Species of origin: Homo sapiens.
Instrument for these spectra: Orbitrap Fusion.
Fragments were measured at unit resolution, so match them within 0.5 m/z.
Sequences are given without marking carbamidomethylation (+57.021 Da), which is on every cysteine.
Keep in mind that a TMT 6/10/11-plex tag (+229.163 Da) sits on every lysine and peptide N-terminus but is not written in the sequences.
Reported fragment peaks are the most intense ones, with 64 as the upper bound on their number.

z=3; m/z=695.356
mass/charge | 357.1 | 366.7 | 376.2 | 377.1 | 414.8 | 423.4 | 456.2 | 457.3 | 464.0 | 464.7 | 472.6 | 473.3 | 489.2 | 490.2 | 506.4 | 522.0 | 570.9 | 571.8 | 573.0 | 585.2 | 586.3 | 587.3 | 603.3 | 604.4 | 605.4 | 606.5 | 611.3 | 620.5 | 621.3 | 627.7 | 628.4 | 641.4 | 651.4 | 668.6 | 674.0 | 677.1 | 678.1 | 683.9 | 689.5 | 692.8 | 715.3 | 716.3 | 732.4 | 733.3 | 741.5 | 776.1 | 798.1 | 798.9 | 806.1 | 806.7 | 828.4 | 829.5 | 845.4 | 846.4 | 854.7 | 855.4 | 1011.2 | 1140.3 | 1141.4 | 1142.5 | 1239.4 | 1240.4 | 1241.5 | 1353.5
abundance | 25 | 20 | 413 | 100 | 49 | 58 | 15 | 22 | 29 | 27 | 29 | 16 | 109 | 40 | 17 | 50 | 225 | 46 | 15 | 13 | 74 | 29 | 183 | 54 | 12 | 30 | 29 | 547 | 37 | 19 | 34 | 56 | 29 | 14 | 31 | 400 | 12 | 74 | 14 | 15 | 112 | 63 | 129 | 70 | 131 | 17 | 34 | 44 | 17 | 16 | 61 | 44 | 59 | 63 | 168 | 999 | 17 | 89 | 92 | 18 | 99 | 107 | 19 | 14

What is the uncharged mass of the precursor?
Taking the proton mass 1.00728 off the m/z and then multiplying by 3 gives 2083.046 Da.

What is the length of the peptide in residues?
Its length is 13 residues.

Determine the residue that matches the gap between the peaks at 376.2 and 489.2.
gap=113.0; residue=leucine or isoleucine (L/I); residue mass=113.1

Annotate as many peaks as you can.
376.2: y1
489.2: y2
603.3: y3
732.4: y4
845.4: y5
423.4: y5++
1140.3: b7
570.9: b7++
1239.4: b8
620.5: b8++
677.1: b9++
741.5: b10++
855.4: b12++
586.3: y3-NH3
715.3: y4-NH3
828.4: y5-NH3
457.3: b6-H3PO4++
611.3: b8-H2O++
377.1: y1 M+1
490.2: y2 M+1
587.3: y3-NH3 M+1
604.4: y3 M+1
716.3: y4-NH3 M+1
733.3: y4 M+1

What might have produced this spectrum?
VDEET[Phospho]QEVLENLK
Estimated confidence: 0.99

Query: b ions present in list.
b7, b8, b9, b10 and b12.

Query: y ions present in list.
y1, y2, y3, y4 and y5.